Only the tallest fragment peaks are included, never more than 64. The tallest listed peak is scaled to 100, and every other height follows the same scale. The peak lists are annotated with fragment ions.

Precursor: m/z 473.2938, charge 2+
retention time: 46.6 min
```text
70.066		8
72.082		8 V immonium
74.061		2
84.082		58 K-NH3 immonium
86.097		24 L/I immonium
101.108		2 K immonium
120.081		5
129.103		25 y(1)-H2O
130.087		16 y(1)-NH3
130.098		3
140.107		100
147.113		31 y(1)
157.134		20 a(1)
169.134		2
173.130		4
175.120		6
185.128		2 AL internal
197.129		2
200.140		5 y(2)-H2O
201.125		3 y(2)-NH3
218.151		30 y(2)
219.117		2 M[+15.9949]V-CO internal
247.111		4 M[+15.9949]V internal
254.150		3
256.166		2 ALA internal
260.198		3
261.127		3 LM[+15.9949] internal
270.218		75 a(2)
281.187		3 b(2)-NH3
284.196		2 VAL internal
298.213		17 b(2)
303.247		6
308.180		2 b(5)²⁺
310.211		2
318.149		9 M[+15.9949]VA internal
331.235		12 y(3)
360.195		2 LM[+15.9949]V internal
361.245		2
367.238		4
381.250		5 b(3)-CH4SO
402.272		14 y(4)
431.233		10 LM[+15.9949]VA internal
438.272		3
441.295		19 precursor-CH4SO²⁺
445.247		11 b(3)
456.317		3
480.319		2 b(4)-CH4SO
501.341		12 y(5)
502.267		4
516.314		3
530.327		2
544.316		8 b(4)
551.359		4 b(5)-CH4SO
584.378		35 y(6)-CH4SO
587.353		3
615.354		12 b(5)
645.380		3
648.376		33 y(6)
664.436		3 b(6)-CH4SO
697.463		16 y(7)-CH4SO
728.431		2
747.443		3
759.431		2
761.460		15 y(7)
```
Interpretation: K[+56.0262]LM[+15.9949]VALAK (prob. 0.65) / [+56.0262]-KLM[+15.9949]VALAK (prob. 0.25)
The site of the modification is ambiguous.
Measured neutral mass: 944.573 Da

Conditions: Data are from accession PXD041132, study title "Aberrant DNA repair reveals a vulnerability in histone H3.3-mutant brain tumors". The material is from Homo sapiens. Conditions of this sample: strain: U2OS; material: cells (histone gel bands from total extract). The enzyme used for digestion was trypsin. Instrument = Q Exactive HF; fragmentation = HCD.